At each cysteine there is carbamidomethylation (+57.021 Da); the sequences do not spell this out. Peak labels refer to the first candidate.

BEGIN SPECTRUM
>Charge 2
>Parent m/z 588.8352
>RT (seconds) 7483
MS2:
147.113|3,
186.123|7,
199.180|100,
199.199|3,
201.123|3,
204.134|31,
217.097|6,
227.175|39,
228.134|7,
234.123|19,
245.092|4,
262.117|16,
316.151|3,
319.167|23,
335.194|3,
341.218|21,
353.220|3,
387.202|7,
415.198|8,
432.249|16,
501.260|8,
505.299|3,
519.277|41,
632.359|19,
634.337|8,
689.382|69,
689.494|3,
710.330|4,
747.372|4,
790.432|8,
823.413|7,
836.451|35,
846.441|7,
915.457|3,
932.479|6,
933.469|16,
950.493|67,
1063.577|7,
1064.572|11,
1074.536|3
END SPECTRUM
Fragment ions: 147.113 is y1 +K; 204.134 is y2 +G; 432.249 is y4 +LD; 519.277 is y5 +S; 632.359 is y6 +L; 689.382 is y7 +G; 836.451 is y8 +F; 950.493 is y9 +N; 1063.577 is y10 +L; 227.175 is b2 +LL; 341.218 is b3 +N; 186.123 is y2-H2O; 932.479 is y9-H2O; 933.469 is y9-NH3; 199.180 is a2; 201.123 is int LS; 228.134 is int LN; 234.123 is int NF-CO; 262.117 is int NF; 316.151 is int SLD
Proposed sequence: LLNFGLSLDGK
Estimated confidence: secure, 99%
Calculated mass: 1175.6550 Da | Precursor error: +0.7 ppm | Bonds covered: 9 of 10 | Protein: Pseudouridylate synthase (B9G79_09250, A0A1Z3N8H0) | Residues: 166-176 | Precursor neutral mass: 1175.656 Da

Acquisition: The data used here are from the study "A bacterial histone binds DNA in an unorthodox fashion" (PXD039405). The sample: organism: Bdellovibrio bacteriovorus; material: cells; extract: whole cell extract; method: Q Exactive, HCD, 120 min gradient. Proteins were digested with trypsin. The peptide ions were fragmented by HCD.